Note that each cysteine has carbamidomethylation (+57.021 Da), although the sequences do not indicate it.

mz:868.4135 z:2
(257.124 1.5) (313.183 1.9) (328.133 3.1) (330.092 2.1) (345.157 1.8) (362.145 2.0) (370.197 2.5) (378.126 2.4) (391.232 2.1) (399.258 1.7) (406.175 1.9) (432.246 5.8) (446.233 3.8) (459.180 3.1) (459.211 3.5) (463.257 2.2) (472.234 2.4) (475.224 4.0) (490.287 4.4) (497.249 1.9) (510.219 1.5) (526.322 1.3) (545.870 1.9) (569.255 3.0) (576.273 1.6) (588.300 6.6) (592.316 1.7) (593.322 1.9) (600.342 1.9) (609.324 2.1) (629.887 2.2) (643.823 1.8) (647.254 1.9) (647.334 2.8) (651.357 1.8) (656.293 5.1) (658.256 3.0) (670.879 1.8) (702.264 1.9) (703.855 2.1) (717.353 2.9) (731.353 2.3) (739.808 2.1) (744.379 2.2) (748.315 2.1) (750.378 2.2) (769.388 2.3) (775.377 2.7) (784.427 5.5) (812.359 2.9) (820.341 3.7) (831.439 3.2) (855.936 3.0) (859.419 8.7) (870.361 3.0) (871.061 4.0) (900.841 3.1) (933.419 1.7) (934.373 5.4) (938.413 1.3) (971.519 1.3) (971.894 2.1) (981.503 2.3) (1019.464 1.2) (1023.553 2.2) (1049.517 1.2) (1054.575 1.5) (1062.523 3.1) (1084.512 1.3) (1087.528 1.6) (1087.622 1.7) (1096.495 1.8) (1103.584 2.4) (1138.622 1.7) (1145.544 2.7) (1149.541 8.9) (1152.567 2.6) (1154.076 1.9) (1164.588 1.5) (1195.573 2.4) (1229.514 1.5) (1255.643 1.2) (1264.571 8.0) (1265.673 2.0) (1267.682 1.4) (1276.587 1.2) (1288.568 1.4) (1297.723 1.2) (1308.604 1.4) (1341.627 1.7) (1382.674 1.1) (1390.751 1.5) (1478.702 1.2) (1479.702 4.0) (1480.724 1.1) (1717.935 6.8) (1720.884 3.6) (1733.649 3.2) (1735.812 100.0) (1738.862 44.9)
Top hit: EGAK[+86.0368]DSYDFFTEIK, probability 40%; else none of these, probability 60%
Assigned peaks:
m/z 472.234: b4
m/z 490.287: y4
m/z 569.255: b5-H2O
m/z 656.293: b6-H2O
m/z 731.353: y11-NH3²⁺
m/z 775.377: y12²⁺
m/z 784.427: y6
m/z 820.341: b7-NH3
m/z 934.373: b8-H2O
m/z 1062.523: y8
m/z 1149.541: y9
m/z 1229.514: b10-NH3
m/z 1264.571: y10
m/z 1478.702: y11
m/z 1735.812: prec

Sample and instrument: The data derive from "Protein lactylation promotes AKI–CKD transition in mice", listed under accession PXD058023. The origin of the sample is Mus musculus. Sample conditions: material: kidney. Proteins were cut into peptides with trypsin. Acquisition instrument: timsTOF Pro. Fragment peaks have been charge-reduced to 1+ wherever their charge could be determined.